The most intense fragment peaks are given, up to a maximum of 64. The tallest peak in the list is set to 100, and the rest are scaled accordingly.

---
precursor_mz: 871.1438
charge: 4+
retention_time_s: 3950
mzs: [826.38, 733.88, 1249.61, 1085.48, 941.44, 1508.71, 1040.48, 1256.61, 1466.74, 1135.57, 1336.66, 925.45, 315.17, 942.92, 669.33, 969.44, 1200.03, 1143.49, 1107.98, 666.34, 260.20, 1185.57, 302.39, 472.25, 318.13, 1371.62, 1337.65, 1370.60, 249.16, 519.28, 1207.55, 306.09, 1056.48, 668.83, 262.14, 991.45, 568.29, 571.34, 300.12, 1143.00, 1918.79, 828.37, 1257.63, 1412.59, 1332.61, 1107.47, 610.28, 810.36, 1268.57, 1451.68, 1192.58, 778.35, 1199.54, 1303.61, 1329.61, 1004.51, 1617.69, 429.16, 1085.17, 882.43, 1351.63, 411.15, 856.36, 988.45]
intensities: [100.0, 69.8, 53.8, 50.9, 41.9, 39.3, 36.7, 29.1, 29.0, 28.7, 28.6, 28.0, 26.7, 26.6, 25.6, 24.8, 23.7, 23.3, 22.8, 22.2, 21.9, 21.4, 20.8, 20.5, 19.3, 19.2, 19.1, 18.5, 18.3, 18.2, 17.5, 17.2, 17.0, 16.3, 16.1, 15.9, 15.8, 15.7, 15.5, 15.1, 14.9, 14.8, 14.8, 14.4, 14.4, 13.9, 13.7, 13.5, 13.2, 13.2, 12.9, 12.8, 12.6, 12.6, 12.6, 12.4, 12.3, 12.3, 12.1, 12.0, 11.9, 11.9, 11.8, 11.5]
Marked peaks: y(2) +DK at 262.14 | y(4) +EK at 519.28 | y(5) +F at 666.34 | y(6) +C[Carbamidomethyl] at 826.38 | y(7) +V at 925.45 | y(9) +PL at 1135.57 | y(9) 2+ at 568.29 | y(11) +GG at 1249.61 | y(12) +S at 1336.66 | y(12) 2+ at 668.83 | y(13) +D at 1451.68 | y(14) +G at 1508.71 | y(21) 2+ at 1107.47 | y(22) 2+ +A at 1143.00 | y(23) 2+ +L at 1199.54 | b(3) +VQS at 315.17 | y(15)-NH3 2+ at 810.36 | internal STE-H2O at 300.12 | internal STE at 318.13 | y(12) 2+ 13C at 669.33 | y(21) 2+ 13C at 1107.98 | y(23) 2+ 13C at 1200.03
Ranking:
1. VQSTELC[Carbamidomethyl]AGHLAGGTDSC[Carbamidomethyl]QGDSGGPLVC[Carbamidomethyl]FEKDK with an M+1 precursor: 80%
2. VQSTELC[Carbamidomethyl]AGHLAGGTDSC[Carbamidomethyl]Q[Deamidated]GDSGGPLVC[Carbamidomethyl]FEKDK: 10%
Organism: Homo sapiens | Observed mass: 3480.546 Da (M+1 peak)

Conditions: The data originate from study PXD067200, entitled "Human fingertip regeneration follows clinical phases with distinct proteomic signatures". The sample analysed here came from Homo sapiens. Sample conditions: material: wound fluid; clinical group: fingertip amputation wound; treatment: silicone finger cap. The protease used was trypsin. Acquisition instrument: Q Exactive HF.